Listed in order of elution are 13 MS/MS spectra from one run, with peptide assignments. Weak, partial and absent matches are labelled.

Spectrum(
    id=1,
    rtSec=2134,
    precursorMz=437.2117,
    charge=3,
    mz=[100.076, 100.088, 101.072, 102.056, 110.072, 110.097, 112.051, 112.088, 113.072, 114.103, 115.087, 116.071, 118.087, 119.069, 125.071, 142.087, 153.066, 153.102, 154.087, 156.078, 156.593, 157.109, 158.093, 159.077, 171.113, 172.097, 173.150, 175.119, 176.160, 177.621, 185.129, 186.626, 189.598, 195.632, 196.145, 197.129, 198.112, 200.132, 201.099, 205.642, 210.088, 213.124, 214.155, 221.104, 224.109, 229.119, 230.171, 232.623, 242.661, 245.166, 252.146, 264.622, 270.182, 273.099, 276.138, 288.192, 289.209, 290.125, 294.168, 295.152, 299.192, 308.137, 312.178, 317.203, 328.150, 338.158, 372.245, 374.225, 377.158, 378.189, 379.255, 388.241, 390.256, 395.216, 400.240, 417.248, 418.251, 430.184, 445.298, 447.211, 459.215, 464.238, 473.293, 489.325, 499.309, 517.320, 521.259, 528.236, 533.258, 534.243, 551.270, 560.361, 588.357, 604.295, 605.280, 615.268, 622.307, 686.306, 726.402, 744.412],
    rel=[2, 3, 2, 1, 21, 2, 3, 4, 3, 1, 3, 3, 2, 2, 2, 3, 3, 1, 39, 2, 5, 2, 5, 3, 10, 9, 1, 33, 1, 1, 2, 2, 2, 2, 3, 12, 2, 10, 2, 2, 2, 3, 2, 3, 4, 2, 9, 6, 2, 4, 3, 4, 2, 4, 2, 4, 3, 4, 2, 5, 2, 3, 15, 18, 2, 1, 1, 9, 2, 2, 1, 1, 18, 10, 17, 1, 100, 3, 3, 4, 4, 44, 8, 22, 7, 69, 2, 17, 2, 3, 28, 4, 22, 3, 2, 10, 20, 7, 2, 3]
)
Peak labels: no assignments
Leading candidate: no peptide assigned

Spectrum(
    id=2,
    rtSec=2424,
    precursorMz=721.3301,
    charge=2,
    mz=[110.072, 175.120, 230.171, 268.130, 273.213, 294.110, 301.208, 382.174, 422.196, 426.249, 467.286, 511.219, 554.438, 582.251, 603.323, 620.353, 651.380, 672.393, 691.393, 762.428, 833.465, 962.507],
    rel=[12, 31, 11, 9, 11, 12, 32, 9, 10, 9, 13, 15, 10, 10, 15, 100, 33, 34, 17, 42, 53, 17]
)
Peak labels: no assignments
Leading candidate: unknown

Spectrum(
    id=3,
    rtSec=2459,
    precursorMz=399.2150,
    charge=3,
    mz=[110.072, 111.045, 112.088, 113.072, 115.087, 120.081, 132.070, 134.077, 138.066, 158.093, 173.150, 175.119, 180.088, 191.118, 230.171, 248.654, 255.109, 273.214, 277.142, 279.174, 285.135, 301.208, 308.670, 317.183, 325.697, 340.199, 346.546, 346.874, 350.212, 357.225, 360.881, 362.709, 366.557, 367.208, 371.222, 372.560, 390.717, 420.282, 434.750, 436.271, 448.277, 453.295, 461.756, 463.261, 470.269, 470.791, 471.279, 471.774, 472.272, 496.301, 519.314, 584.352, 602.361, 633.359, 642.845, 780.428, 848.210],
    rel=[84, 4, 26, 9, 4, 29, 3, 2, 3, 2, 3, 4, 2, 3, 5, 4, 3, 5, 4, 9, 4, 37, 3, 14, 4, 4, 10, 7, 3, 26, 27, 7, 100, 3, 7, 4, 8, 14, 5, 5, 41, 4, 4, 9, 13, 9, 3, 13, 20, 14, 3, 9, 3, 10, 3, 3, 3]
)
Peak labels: 366.557 is parent-H3PO4+++; 110.072 is imm(H); 448.277 is b2; 301.208 is b1; 120.081 is imm(F); 112.088 is imm(R-NH3); 357.225 is y3-H3PO4; 420.282 is a2; 362.709 is b4-NH3++; 371.222 is b4++; 230.171 is tag ion; 273.214 is a1; 325.697 is y5-H3PO4++; 175.119 is y1; 285.135 is internal FH; 158.093 is y1-NH3
Leading candidate: [+229.1629]-AFHRLS[+79.9663]R
Match confidence: outside chance, 35%
Lower-ranked matches: other, favoured, 65%

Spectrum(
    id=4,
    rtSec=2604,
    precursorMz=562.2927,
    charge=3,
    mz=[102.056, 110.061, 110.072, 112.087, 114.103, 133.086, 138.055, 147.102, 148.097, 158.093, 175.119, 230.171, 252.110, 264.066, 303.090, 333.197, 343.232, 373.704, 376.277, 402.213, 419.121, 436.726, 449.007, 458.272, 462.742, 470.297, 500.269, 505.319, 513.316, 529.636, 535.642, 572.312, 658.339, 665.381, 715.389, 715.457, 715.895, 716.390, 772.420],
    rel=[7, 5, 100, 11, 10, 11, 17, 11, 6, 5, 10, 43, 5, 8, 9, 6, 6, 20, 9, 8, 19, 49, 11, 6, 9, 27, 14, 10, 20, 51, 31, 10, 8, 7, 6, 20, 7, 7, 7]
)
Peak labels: 529.636 is parent-H3PO4+++; 436.726 is b7-H3PO4++; 230.171 is tag ion; 373.704 is b5++; 715.457 is y4; 112.087 is imm(R-NH3); 505.319 is y2; 376.277 is y1; 402.213 is b6++; 102.056 is imm(E)
Leading candidate: [+229.1629]-GSSERGS[+79.9663]PIEK[+229.1629]
Match confidence: uncertain, 60%
Lower-ranked matches: other, uncertain, 40%

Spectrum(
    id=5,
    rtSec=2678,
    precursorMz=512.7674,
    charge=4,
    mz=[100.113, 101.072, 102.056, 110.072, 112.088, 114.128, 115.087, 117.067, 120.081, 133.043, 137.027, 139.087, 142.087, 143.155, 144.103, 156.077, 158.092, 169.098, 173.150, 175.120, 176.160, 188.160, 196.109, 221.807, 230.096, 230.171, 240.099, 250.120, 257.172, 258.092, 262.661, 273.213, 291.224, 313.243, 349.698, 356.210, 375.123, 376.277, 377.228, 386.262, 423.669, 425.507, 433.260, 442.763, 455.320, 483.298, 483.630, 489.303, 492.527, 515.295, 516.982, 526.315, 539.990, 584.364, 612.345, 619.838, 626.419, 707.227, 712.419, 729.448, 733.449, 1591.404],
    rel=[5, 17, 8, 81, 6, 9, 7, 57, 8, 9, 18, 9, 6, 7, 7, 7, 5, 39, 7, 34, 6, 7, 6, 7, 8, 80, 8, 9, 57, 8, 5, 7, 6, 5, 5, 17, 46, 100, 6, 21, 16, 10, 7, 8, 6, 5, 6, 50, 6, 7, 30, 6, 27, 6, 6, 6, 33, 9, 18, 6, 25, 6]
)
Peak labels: no assignments
Leading candidate: unidentified

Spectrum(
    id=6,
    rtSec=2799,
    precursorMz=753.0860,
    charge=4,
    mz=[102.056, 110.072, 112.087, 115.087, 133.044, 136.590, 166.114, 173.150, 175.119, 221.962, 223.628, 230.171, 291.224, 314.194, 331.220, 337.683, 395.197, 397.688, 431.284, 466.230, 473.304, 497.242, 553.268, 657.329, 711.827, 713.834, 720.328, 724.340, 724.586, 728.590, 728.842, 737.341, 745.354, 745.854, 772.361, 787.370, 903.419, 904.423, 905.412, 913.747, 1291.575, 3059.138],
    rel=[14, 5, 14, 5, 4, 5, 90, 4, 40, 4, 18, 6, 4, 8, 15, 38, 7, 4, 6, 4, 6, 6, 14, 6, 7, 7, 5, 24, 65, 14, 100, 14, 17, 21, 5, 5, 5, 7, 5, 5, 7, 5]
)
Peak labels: no assignments
Leading candidate: unidentified

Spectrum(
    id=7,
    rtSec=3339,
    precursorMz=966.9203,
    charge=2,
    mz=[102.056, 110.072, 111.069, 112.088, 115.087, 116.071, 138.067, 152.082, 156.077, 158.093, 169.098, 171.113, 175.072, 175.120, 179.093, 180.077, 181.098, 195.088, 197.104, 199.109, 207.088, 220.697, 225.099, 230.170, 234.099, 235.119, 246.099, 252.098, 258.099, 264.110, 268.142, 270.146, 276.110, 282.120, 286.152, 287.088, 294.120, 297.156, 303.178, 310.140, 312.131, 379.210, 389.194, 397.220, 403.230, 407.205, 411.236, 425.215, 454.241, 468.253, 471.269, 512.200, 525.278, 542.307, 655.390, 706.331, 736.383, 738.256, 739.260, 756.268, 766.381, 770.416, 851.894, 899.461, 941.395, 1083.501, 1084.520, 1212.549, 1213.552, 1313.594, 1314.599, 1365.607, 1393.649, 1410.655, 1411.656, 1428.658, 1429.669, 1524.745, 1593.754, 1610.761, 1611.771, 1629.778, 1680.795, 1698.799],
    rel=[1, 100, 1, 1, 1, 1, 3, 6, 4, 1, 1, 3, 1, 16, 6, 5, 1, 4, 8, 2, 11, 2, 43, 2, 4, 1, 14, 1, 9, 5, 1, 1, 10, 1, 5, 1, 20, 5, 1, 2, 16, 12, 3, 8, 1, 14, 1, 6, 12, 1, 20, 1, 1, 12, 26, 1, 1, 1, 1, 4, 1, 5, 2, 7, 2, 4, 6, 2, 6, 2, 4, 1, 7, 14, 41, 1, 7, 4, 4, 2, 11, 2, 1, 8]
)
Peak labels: no assignments
Leading candidate: unidentified

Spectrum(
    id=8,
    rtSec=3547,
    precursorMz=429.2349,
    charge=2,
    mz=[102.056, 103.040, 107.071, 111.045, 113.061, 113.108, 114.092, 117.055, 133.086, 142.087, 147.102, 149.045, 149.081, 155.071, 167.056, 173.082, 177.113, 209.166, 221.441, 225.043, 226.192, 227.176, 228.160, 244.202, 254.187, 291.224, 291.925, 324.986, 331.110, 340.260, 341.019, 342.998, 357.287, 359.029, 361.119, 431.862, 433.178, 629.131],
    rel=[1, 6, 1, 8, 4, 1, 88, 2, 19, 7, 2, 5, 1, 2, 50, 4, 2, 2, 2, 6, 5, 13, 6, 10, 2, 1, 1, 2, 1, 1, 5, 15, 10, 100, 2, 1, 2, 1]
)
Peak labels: no assignments
Leading candidate: no reliable match

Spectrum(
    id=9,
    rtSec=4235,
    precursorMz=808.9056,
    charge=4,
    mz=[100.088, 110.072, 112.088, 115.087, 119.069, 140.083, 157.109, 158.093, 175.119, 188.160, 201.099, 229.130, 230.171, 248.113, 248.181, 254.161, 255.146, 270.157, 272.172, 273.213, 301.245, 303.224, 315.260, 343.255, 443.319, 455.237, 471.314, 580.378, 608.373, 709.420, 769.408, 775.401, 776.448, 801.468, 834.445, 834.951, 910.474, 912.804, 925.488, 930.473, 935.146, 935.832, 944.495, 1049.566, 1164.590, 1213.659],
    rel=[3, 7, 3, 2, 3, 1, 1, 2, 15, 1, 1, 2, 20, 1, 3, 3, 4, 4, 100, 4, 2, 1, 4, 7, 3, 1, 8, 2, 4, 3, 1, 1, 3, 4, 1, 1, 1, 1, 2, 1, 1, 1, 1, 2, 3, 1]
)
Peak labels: 272.172 is y2; 230.171 is tag ion; 175.119 is y1; 471.314 is b2; 110.072 is imm(H); 343.255 is b1; 255.146 is y2-NH3; 315.260 is a1; 112.088 is imm(R-NH3); 443.319 is a2; 254.161 is y2-H2O; 158.093 is y1-NH3; 157.109 is y1-H2O
Leading candidate: [+229.1629]-LQAC[+57.0215]S[+79.9663]HAEQRPNPAS[+79.9663]PTQIQK[+229.1629]PR
Match confidence: outside chance, 20%
Lower-ranked matches: [+229.1629]-LQAC[+57.0215]SHAEQRPNPAS[+79.9663]PT[+79.9663]QIQK[+229.1629]PR, outside chance, 10%; [+229.1629]-LQAC[+57.0215]S[+79.9663]HAEQRPNPASPT[+79.9663]QIQK[+229.1629]PR, outside chance, 5%; other, favoured, 65%
The peaks do not settle the modification site.

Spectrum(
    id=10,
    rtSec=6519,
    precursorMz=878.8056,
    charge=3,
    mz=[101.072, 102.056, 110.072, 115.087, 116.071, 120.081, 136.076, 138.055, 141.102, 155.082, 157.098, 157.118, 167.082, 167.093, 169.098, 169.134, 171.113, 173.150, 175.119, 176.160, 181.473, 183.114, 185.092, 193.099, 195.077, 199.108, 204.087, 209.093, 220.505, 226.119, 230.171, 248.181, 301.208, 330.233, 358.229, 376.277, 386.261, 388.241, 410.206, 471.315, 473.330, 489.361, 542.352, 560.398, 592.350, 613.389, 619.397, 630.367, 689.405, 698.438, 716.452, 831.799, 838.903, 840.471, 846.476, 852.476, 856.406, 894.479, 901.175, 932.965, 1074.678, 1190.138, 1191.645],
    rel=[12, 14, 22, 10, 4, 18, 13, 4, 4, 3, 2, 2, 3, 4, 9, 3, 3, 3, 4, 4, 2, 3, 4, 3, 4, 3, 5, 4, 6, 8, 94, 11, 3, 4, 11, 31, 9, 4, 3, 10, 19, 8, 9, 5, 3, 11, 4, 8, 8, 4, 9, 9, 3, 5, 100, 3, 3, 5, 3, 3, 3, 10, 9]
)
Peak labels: 230.171 is tag ion; 376.277 is y1; 473.330 is a3; 102.056 is imm(E); 136.076 is imm(Y); 630.367 is b4; 489.361 is y2; 560.398 is y3; 894.479 is b6; 388.241 is b2
Leading candidate: [+229.1629]-GTIEYTVESRDSLNS[+79.9663]IALK[+229.1629]
Match confidence: outside chance, 35%
Lower-ranked matches: [+229.1629]-GTIEYTVES[+79.9663]RDSLNSIALK[+229.1629], outside chance, 30%; [+229.1629]-GTIEYTVESRDS[+79.9663]LNSIALK[+229.1629], outside chance, 10%; [+229.1629]-GTIEY[+79.9663]TVESRDSLNSIALK[+229.1629], outside chance, 10%; other, outside chance, 15%
The peaks do not settle the modification site.

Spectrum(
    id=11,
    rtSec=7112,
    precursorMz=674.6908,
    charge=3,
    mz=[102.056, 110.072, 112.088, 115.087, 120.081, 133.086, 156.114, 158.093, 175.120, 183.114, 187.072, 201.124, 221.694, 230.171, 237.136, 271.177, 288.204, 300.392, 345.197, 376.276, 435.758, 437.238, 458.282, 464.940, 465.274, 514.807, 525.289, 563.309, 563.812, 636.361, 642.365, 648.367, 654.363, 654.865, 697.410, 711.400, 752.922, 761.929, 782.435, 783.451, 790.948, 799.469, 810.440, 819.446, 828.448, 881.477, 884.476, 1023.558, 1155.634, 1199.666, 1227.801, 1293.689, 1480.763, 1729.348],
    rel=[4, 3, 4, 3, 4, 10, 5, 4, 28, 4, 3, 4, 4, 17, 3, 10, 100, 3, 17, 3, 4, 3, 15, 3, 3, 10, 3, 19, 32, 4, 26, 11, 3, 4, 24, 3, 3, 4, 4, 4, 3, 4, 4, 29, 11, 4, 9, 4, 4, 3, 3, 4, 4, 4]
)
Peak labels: 288.204 is y2; 175.120 is y1; 563.309 is b8++; 230.171 is tag ion; 345.197 is b1; 458.282 is b2; 271.177 is y2-NH3; 112.088 is imm(R-NH3); 654.865 is b10-H3PO4++ isotope; 102.056 is imm(E); 799.469 is y7-H3PO4; 158.093 is y1-NH3; 654.363 is b10-H3PO4++
Leading candidate: [+229.1629]-DLPRGELDLS[+79.9663]LTDLR
Match confidence: probable, 85%
Lower-ranked matches: other, outside chance, 15%
Share of listed intensity explained: 45%

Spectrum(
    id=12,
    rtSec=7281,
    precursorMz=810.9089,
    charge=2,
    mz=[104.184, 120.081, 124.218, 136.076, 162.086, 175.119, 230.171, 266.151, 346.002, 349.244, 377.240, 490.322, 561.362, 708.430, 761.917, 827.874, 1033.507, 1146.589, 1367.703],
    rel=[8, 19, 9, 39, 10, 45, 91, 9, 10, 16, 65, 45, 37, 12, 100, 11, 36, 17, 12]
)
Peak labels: 761.917 is parent-H3PO4++; 230.171 is tag ion; 377.240 is b1; 175.119 is y1; 490.322 is b2; 561.362 is b3; 1033.507 is y10-H3PO4; 120.081 is imm(F); 1146.589 is y11-H3PO4; 349.244 is a1; 708.430 is b4
Leading candidate: [+229.1629]-FIAFSGEGQS[+79.9663]LR
Match confidence: uncertain, 45%
Lower-ranked matches: [+229.1629]-FIAFS[+79.9663]GEGQSLR, uncertain, 40%; other, outside chance, 15%
The peaks do not settle the modification site.

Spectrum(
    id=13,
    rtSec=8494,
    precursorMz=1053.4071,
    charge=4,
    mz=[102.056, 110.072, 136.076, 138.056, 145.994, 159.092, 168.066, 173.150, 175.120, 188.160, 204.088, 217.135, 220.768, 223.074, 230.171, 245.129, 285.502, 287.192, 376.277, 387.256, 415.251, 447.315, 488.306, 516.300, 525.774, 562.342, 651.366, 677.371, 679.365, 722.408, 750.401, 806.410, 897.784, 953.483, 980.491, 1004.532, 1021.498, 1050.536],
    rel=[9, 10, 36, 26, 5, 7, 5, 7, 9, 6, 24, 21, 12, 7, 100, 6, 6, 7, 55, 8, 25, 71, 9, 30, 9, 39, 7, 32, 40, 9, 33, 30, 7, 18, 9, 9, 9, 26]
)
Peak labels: no assignments
Leading candidate: no confident match

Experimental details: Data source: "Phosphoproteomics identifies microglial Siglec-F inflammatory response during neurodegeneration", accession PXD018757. Organism: Mus musculus. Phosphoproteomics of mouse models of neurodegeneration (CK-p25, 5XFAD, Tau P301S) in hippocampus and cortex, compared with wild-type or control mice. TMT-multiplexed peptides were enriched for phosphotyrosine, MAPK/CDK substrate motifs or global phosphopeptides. Sample conditions: method: TMT labelled, phosphopeptide enrichment, LC-MS/MS. Protease used: trypsin. The peptide ions were fragmented by HCD.